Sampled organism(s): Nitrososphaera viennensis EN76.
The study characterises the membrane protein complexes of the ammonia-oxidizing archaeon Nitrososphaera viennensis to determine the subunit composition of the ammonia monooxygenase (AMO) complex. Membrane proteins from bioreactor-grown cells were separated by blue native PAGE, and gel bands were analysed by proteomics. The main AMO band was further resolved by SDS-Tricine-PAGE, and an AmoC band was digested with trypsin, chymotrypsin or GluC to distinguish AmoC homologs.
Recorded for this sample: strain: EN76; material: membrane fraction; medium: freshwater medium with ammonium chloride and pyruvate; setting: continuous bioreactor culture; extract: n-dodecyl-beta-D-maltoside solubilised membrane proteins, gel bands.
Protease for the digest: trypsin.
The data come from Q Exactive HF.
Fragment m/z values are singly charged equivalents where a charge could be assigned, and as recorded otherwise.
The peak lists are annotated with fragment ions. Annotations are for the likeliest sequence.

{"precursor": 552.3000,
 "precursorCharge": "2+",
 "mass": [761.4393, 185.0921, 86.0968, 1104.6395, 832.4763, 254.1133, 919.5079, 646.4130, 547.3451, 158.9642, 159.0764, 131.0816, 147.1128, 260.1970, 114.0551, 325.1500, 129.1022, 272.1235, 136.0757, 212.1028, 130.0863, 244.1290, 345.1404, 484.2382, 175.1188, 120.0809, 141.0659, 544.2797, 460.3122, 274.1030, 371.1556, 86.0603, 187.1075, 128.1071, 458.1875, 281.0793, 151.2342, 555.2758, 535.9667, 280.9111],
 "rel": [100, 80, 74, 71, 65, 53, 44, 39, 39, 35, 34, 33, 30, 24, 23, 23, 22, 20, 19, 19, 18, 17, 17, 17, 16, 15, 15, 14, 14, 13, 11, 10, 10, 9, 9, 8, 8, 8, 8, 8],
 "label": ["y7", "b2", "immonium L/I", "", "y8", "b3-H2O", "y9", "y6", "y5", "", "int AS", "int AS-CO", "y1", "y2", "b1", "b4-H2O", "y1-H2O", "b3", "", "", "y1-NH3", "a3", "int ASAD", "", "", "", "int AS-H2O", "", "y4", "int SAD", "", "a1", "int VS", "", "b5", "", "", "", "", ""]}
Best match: [+42.0106]-AASADVSSIIK, probability 0.99
Modified residues: acetylation on the N-terminus | Matched intensity: 75% | Bond coverage: 9 of 10 | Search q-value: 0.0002 | Protein's organism: Nitrososphaera viennensis